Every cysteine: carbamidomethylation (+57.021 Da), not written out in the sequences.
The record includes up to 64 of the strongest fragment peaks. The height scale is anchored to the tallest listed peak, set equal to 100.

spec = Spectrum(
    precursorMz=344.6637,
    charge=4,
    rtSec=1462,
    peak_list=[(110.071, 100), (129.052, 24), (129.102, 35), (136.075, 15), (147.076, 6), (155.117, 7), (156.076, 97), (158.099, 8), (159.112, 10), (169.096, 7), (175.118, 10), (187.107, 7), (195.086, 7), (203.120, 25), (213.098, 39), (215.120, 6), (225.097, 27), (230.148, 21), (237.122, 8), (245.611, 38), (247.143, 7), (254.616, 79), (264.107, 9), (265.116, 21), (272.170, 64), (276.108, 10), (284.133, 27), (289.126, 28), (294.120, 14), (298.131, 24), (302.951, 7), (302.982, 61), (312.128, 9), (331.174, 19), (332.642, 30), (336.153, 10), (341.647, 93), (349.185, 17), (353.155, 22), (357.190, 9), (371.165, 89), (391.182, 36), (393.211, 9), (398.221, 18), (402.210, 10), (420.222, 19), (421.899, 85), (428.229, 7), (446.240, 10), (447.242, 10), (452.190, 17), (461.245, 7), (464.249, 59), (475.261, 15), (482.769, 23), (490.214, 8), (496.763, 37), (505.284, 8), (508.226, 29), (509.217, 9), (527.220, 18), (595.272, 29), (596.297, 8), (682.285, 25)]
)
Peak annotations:
156.076	y1 +H
213.098	y2 +G
284.133	y3 +A
371.165	y4 +S
508.226	y5 +H
254.616	y5^2+
298.131	y6^2+ +S
682.285	y7 +S
341.647	y7^2+
391.182	y8^2+ +V
230.148	b2 +KT
393.211	b3 +Y
464.249	b4 +A
195.086	y2-H2O
353.155	y4-H2O
490.214	y5-H2O
245.611	y5-H2O^2+
289.126	y6-H2O^2+
332.642	y7-H2O^2+
446.240	b4-H2O
159.112	int. VS-CO
169.096	int. VS-H2O
187.107	int. VS
225.097	int. SH
237.122	int. TY-CO
265.116	int. TY
294.120	int. SSH-H2O
312.128	int. SSH
336.153	int. TYA
110.071	immonium H
136.075	immonium Y
Proposed peptide: KTYAMVSSHSAGH (prob. 99%)
Calculated mass: 1374.6350 Da
Bond coverage: 11 of 12
From protein: Tuftelin (TUFT1, Q9NNX1)
Species: Homo sapiens

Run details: In terms of species, the sample is from Homo sapiens. The fragments were produced by HCD.